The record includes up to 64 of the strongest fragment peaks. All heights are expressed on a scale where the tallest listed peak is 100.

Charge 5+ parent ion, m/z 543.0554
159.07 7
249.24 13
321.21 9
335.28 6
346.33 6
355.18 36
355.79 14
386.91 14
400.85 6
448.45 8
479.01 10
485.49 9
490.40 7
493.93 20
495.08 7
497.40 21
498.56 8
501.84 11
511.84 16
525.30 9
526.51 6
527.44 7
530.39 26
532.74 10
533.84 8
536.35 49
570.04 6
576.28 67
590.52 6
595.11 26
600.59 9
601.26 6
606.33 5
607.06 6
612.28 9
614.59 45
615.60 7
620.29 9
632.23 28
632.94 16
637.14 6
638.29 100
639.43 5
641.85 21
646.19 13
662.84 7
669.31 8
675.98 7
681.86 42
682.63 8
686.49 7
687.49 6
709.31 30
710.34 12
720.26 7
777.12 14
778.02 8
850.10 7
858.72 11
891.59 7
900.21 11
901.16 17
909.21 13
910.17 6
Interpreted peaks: y4+ 497.40 | y4++ 249.24 | y5+ +D 612.28 | y6+ +P 709.31 | y6++ 355.18 | y7++ +W 448.45 | y14+++ 576.28 | y15+++ +D 614.59 | y16+++ +A 638.29 | y17+++ +M 681.86 | b5+ 669.31 | b5++ 335.28 | b6++ +M 400.85 | b8++ +AD 493.93 | b12++ 720.26 | b13++ +L 777.12 | b14++ +Y 858.72 | b15++ +T 909.21 | y4+ iso1 498.56 | y6+ iso1 710.34
Best match: WTHMLMADARPELYTWPDGQHR, 0.99
Mods: none
Elemental formula: C121H175N35O33S2
Calculated monoisotopic mass: 2710.2533 Da
Mass error: -4.7 ppm
Cleavages seen: 11 of 21
From protein: Uncharacterized protein (CHLRE_09g391282v5, A0A2K3DE62)
Location: 264-285
Taxon: Chlamydomonas reinhardtii
Neutral mass: 2710.241 Da

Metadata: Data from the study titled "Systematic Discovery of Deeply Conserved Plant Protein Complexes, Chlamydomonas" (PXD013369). In terms of species, the sample is from Chlamydomonas reinhardtii. Sample details: run type: fraction series; strain: UTEX 2337 (cell wall-less); material: whole cells; extract: nuclear extract (CelLytic PN kit); method: size exclusion fractionation (BioSep-SEC-s4000), Orbitrap Fusion; fraction: 34. Protease for the digest: trypsin. Fragment m/z values are accurate only to about 0.5.